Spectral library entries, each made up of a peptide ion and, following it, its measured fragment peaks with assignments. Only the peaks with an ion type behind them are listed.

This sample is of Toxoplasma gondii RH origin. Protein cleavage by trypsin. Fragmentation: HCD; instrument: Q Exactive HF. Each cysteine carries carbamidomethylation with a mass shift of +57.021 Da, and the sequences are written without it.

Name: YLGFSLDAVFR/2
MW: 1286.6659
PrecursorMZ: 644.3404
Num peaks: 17
120.081 176 immonium F
136.076 999 immonium Y
173.129 53 SL-CO internal
175.119 142 y1
201.124 60 SL internal
249.160 701 a2
277.155 165 b2
305.160 95 y2-NH3
322.189 58 y2
334.176 116 b3
475.273 51 y4-NH3
492.295 288 y4
607.319 121 y5
720.402 91 y6
807.438 239 y7
954.504 88 y8
1011.528 655 y9
How sure: 0.99

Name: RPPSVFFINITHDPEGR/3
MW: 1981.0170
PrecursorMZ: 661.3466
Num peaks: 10
175.119 239 y1
232.141 239 y2
239.113 116 TH internal
458.238 999 y4
573.259 157 y5
684.387 246 b6
710.326 170 y6
811.374 361 y7
831.450 278 b7
1058.584 287 b9
How sure: 0.99